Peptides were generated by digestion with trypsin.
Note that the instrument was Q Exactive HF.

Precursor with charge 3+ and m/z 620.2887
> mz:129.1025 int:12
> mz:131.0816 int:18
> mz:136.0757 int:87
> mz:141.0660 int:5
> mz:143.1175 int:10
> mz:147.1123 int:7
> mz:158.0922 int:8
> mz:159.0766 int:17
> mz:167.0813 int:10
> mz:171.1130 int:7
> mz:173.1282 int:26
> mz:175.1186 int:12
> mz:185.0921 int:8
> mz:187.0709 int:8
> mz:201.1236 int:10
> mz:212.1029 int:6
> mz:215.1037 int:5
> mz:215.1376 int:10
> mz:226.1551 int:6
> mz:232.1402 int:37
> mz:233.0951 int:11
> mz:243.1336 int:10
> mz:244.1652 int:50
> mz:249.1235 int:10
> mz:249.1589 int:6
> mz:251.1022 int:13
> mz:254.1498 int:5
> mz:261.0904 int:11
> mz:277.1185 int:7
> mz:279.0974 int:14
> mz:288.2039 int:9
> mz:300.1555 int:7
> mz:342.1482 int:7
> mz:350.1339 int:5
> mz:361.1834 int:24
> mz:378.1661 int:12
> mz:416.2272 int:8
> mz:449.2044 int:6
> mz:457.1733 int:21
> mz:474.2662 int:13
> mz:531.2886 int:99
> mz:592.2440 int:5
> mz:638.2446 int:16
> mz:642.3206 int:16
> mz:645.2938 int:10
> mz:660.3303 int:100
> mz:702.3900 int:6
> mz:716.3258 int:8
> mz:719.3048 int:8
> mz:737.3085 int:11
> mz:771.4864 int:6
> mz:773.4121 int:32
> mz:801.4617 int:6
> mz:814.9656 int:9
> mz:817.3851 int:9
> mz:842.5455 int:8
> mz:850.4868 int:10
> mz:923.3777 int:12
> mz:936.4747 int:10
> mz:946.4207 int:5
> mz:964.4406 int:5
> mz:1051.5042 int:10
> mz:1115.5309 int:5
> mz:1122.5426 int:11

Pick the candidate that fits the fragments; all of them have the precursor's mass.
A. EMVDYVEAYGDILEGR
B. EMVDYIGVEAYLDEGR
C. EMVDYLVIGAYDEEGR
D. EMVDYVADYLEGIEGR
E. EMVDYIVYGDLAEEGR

D: EMVDYVADYLEGIEGR.

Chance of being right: 99%
Identified fragments: 175.1186 [y1], 232.1402 [y2], 361.1834 [y3], 474.2662 [y4], 531.2886 [y5], 660.3303 [y6], 773.4121 [y7], 936.4747 [y8], 1051.5042 [y9], 1122.5426 [y10], 261.0904 [b2], 638.2446 [b5], 737.3085 [b6], 923.3777 [b8], 158.0922 [y1-NH3], 642.3206 [y6-H2O], 342.1482 [b3-H2O], 457.1733 [b4-H2O], 719.3048 [b6-H2O], 233.0951 [a2], 143.1175 [int(VA-CO)], 159.0766 [int(AD-CO)], 171.1130 [int(VA)], 187.0709 [int(AD)], 215.1037 [int(VD)], 215.1376 [int(LE-CO)], 243.1336 [int(LE)], 251.1022 [int(DY-CO)], 279.0974 [int(DY)], 300.1555 [int(LEG)], 350.1339 [int(ADY)], 378.1661 [int(VDY)], 449.2044 [int(DYVA)], 136.0757 [immonium Y]